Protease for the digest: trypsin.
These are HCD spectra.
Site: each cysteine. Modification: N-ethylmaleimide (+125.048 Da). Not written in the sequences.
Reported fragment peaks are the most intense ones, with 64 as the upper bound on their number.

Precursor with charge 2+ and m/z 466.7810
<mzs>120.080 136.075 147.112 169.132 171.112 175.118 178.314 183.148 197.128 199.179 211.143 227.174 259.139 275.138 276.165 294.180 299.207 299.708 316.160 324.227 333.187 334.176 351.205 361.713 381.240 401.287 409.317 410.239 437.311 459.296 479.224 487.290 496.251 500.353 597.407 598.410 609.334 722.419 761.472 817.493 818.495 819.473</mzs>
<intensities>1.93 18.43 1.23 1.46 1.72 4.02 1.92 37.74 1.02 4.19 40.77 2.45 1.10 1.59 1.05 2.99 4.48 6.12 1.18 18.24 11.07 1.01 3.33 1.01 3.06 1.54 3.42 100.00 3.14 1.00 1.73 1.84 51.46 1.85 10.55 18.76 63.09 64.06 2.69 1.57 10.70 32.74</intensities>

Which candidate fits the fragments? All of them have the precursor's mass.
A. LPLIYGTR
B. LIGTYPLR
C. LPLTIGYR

Choice A, LPLIYGTR.

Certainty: confident
Peak assignments:
* 175.118 = y1+ +R
* 276.165 = y2+ +T
* 333.187 = y3+ +G
* 496.251 = y4+ +Y
* 609.334 = y5+ +I
* 722.419 = y6+ +L
* 361.713 = y6++
* 819.473 = y7+ +P
* 410.239 = y7++
* 211.143 = b2+ +LP
* 324.227 = b3+ +L
* 437.311 = b4+ +I
* 259.139 = y2-NH3+
* 316.160 = y3-NH3+
* 479.224 = y4-NH3+
* 183.148 = a2+
* 409.317 = a4+
* 199.179 = LI-CO internal
* 227.174 = LI internal
* 334.176 = IYG internal
* 487.290 = PLIY internal
* 136.075 = imm Y